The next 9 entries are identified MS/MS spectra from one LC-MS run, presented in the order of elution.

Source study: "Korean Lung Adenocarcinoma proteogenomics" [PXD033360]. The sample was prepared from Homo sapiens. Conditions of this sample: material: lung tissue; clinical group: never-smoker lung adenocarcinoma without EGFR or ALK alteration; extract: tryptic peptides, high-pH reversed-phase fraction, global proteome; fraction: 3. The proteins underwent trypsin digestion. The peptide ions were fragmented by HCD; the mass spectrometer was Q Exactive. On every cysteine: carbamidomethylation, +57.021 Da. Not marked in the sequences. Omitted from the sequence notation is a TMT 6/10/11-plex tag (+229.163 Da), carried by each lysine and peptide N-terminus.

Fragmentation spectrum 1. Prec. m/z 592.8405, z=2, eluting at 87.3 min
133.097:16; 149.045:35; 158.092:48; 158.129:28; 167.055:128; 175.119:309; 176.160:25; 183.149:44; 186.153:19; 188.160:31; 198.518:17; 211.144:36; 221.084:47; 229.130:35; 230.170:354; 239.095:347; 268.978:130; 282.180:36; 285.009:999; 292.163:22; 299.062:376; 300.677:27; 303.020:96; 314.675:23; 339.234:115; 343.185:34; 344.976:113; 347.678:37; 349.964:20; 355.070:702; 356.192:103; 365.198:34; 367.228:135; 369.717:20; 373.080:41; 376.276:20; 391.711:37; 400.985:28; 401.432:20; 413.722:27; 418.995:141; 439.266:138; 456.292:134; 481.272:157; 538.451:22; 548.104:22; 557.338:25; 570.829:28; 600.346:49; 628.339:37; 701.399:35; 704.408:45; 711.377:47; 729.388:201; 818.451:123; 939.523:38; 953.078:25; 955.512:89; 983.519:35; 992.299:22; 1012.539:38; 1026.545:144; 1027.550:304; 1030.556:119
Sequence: HNFTPLAR
Probability correct: 99%
Precursor mass error: -0.0 ppm; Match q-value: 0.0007; Species: Homo sapiens
Matched peaks: 158.092 -> y1-NH3, 175.119 -> y1, 229.130 -> y2-NH3, 230.170 -> intact tag, 282.180 -> int(PLA), 339.234 -> a1, 356.192 -> b4-H2O^2, 365.198 -> b4^2, 367.228 -> b1, 413.722 -> b5^2, 439.266 -> y4-NH3, 456.292 -> y4, 481.272 -> b2, 557.338 -> y5, 600.346 -> a3, 628.339 -> b3, 704.408 -> y6, 711.377 -> b4-H2O, 729.388 -> b4, 818.451 -> y7, 939.523 -> b6

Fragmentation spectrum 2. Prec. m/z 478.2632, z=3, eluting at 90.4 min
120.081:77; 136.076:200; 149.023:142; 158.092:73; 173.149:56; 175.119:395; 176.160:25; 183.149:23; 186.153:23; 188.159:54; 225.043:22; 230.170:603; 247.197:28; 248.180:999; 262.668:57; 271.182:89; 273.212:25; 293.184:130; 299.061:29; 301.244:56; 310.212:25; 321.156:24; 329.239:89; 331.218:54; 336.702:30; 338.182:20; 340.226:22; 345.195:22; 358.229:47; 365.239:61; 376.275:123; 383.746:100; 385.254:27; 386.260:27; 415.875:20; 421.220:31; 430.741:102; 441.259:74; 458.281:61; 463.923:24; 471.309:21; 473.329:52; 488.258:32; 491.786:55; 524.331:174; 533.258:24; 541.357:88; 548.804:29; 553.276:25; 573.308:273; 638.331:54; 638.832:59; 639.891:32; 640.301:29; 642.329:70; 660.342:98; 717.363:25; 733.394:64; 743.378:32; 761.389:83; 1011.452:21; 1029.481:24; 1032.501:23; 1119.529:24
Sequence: VEDSTMPIRR
Probability correct: 99%
Precursor mass error: -2.0 ppm; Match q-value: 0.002; Species: Homo sapiens
Matched peaks: 158.092 -> y1-NH3, 175.119 -> y1, 230.170 -> intact tag, 262.668 -> y4-NH3^2, 271.182 -> y4^2, 301.244 -> a1, 329.239 -> b1, 331.218 -> y2, 336.702 -> y5^2, 430.741 -> y7^2, 458.281 -> b2, 488.258 -> y8^2, 524.331 -> y4-NH3, 541.357 -> y4, 573.308 -> b3, 642.329 -> b4-H2O, 660.342 -> b4, 733.394 -> a5, 743.378 -> b5-H2O, 761.389 -> b5

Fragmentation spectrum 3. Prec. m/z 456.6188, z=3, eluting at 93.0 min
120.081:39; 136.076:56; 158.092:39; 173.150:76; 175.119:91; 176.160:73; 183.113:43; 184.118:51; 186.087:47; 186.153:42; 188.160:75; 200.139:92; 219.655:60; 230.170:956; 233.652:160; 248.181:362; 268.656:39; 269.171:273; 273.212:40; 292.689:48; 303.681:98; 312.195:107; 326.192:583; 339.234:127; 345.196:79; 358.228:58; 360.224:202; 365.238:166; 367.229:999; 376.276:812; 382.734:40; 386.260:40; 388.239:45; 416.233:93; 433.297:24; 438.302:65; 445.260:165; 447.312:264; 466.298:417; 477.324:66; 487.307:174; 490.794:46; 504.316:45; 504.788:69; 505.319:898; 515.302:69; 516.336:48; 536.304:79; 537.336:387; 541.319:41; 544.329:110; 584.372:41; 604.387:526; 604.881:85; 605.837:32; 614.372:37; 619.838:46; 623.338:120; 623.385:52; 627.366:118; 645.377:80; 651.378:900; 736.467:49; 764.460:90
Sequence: HVANIVEK
Probability correct: 99%
Precursor mass error: +0.5 ppm; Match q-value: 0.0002; Species: Homo sapiens
Matched peaks: 158.092 -> int(AN-CO), 184.118 -> b1^2, 186.087 -> int(AN), 230.170 -> intact tag, 233.652 -> b2^2, 269.171 -> b3^2, 326.192 -> b4^2, 339.234 -> a1, 367.229 -> b1, 376.276 -> y1, 382.734 -> b5^2, 438.302 -> a2, 466.298 -> b2, 487.307 -> y2-H2O, 505.319 -> y2, 537.336 -> b3, 604.387 -> y3, 623.385 -> a4, 651.378 -> b4, 736.467 -> a5, 764.460 -> b5

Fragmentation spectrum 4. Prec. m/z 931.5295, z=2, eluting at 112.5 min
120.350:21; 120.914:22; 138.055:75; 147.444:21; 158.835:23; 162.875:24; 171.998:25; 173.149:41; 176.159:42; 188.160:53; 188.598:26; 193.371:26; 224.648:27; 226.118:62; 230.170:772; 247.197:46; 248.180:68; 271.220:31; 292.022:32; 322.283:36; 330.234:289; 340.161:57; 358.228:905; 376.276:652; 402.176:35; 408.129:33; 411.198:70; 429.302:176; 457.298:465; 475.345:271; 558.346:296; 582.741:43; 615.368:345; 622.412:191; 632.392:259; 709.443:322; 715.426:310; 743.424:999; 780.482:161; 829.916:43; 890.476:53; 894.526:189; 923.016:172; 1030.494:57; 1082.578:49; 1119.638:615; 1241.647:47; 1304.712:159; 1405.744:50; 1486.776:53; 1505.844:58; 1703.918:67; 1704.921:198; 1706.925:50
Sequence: QVTGQPQNASFVK
Probability correct: 99%
Precursor mass error: -1.0 ppm; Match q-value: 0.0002; Species: Homo sapiens
Matched peaks: 226.118 -> int(QP), 230.170 -> intact tag, 330.234 -> a1, 340.161 -> int(PQN), 358.228 -> b1, 376.276 -> y1, 411.198 -> int(GQPQ), 429.302 -> a2, 457.298 -> b2, 475.345 -> y2, 558.346 -> b3, 615.368 -> b4, 622.412 -> y3, 709.443 -> y4, 715.426 -> a5, 743.424 -> b5, 780.482 -> y5, 894.526 -> y6, 923.016 -> p-NH3^2, 1082.578 -> b8, 1119.638 -> y8, 1304.712 -> y10, 1486.776 -> b12

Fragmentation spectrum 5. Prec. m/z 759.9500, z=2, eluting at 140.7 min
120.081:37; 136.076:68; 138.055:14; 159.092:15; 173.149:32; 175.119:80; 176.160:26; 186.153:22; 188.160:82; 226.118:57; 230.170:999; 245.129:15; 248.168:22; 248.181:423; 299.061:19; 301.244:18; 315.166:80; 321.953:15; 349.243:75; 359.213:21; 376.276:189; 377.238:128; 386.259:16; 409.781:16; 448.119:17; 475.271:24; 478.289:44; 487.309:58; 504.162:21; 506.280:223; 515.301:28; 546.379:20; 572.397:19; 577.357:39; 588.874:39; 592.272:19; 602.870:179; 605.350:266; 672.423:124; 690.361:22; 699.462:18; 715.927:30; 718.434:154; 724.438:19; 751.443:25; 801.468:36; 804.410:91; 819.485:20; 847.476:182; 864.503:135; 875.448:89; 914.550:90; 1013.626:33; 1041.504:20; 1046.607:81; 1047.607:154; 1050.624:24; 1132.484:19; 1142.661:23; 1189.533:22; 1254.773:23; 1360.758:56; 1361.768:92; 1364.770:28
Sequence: FEVIEKPQA
Probability correct: 99%
Precursor mass error: -0.3 ppm; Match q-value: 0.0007; Species: Homo sapiens
Matched peaks: 120.081 -> immonium F, 230.170 -> intact tag, 315.166 -> y3, 349.243 -> a1, 377.238 -> b1, 478.289 -> a2, 506.280 -> b2, 577.357 -> a3, 602.870 -> b6^2, 605.350 -> b3, 672.423 -> y4, 699.462 -> int(VIEK), 718.434 -> b4, 751.443 -> p-NH3^2, 801.468 -> y5, 819.485 -> a5, 847.476 -> b5, 914.550 -> y6, 1013.626 -> y7, 1142.661 -> y8

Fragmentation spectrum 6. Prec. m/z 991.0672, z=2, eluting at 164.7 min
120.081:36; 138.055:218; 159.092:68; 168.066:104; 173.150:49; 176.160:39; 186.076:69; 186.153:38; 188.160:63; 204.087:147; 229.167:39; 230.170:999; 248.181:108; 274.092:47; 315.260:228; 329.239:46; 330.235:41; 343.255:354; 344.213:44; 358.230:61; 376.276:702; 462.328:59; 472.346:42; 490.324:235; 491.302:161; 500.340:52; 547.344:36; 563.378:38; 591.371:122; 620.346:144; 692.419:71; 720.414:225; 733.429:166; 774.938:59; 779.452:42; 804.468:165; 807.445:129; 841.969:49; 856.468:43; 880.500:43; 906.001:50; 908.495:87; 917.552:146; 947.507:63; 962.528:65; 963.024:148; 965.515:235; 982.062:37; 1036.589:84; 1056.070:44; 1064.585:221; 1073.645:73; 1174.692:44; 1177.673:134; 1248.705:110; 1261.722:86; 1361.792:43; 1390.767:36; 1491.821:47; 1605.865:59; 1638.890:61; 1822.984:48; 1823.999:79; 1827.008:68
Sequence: LFTESTGVLALEDK
Probability correct: 99%
Precursor mass error: +0.7 ppm; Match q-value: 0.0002
Matched peaks: 120.081 -> immonium F, 230.170 -> intact tag, 315.260 -> a1, 343.255 -> b1, 376.276 -> y1, 462.328 -> a2, 490.324 -> b2, 491.302 -> y2, 563.378 -> a3, 591.371 -> b3, 620.346 -> y3, 692.419 -> a4, 720.414 -> b4, 733.429 -> y4, 779.452 -> a5, 804.468 -> y5, 807.445 -> b5, 880.500 -> a6, 908.495 -> b6, 917.552 -> y6, 947.507 -> b7-H2O, 965.515 -> b7, 982.062 -> p-H2O^2, 1036.589 -> a8, 1064.585 -> b8, 1073.645 -> y8, 1174.692 -> y9, 1177.673 -> b9, 1248.705 -> b10, 1261.722 -> y10, 1361.792 -> b11, 1390.767 -> y11, 1491.821 -> y12, 1605.865 -> b13, 1638.890 -> y13

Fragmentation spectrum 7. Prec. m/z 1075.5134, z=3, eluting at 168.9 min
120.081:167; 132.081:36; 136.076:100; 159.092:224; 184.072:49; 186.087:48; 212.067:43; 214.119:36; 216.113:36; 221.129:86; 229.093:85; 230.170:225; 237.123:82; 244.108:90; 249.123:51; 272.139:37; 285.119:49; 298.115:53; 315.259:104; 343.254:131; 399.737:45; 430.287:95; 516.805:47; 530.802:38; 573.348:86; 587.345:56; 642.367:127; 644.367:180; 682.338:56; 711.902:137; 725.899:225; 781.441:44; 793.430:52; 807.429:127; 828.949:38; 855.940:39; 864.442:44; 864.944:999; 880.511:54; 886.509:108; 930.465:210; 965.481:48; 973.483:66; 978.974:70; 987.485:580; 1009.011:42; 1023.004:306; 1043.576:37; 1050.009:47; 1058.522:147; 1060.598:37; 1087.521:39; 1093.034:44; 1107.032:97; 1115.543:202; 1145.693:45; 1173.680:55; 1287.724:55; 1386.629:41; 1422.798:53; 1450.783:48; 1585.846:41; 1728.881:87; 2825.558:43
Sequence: ISPDRVYINYYDMNAANVGWNNSTFA
Probability correct: 99%
Precursor mass error: -1.6 ppm; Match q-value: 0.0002; Species: Homo sapiens
Matched peaks: 120.081 -> immonium F, 136.076 -> immonium Y, 159.092 -> immonium W, 186.087 -> int(NA), 214.119 -> int(NV), 216.113 -> int(GW-CO), 221.129 -> int(TF-CO), 229.093 -> int(NN), 230.170 -> intact tag, 237.123 -> y2, 244.108 -> int(GW), 249.123 -> int(TF), 315.259 -> a1, 343.254 -> b1, 399.737 -> b5^2, 430.287 -> b2, 530.802 -> b7^2, 587.345 -> b8^2, 642.367 -> b4, 644.367 -> b9^2, 725.899 -> b10^2, 781.441 -> b5-NH3, 807.429 -> b11^2, 855.940 -> b12-H2O^2, 864.944 -> b12^2, 880.511 -> b6-NH3, 930.465 -> b13^2, 978.974 -> b14-NH3^2, 987.485 -> b14^2, 1023.004 -> b15^2, 1043.576 -> b7-NH3, 1050.009 -> b16-NH3^2, 1058.522 -> b16^2, 1060.598 -> b7, 1107.032 -> b17-NH3^2, 1115.543 -> b17^2, 1145.693 -> a8, 1173.680 -> b8, 1287.724 -> b9, 1422.798 -> a10, 1450.783 -> b10, 1728.881 -> b12

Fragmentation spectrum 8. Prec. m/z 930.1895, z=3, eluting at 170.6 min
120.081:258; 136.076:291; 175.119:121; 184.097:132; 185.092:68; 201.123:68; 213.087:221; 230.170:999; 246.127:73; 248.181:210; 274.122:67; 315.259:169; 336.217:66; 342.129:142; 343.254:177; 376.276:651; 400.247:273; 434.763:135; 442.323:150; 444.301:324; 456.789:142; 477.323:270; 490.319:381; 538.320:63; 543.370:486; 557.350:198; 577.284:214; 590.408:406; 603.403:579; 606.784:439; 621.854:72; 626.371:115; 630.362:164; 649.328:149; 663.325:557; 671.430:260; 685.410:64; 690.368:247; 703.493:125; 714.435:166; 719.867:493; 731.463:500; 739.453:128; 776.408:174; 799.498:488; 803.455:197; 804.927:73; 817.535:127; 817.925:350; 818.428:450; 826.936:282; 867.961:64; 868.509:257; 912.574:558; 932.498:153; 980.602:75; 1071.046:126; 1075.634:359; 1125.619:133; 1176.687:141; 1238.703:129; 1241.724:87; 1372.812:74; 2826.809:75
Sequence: TLVQQLYTTLCIEQHQLNK
Probability correct: 98%
Precursor mass error: +3.9 ppm; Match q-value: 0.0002; Species: Homo sapiens
Matched peaks: 136.076 -> immonium Y, 230.170 -> intact tag, 376.276 -> y1, 434.763 -> y5^2, 444.301 -> b2, 490.319 -> y2, 543.370 -> b3, 603.403 -> y3, 671.430 -> b4, 714.435 -> y4-NH3, 731.463 -> y4, 912.574 -> b6, 1075.634 -> b7, 1125.619 -> y7, 1176.687 -> b8, 1238.703 -> y8, 1372.812 -> b10-H2O

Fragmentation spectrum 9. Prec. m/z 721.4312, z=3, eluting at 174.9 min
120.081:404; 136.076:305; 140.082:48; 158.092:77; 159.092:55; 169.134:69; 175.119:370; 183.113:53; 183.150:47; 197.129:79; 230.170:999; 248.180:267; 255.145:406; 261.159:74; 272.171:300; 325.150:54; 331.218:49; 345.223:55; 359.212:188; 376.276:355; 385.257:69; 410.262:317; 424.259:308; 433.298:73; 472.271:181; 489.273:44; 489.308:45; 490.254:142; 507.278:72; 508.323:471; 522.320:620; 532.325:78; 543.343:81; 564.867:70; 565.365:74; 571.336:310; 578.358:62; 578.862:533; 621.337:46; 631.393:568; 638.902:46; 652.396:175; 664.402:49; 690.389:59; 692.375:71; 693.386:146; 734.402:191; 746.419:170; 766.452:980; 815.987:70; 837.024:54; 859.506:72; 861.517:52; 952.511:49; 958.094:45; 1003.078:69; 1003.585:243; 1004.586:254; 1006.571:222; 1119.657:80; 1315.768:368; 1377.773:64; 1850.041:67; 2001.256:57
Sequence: EMKPVIFLDVFLPR
Probability correct: 99%
Precursor mass error: -1.0 ppm; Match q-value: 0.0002; Species: Homo sapiens
Matched peaks: 120.081 -> immonium F, 158.092 -> y1-NH3, 169.134 -> int(PV-CO), 175.119 -> y1, 197.129 -> int(PV), 230.170 -> intact tag, 255.145 -> y2-NH3, 261.159 -> int(IF), 272.171 -> y2, 331.218 -> a1, 359.212 -> b1, 385.257 -> y3, 424.259 -> b3^2, 489.273 -> int(IFLD), 489.308 -> int(MK), 490.254 -> b2, 522.320 -> b5^2, 532.325 -> y4, 578.862 -> b6^2, 631.393 -> y5, 652.396 -> b7^2, 746.419 -> y6, 766.452 -> b9^2, 815.987 -> b10^2, 837.024 -> y12^2, 859.506 -> y7, 1006.571 -> y8, 1119.657 -> y9, 1315.768 -> y11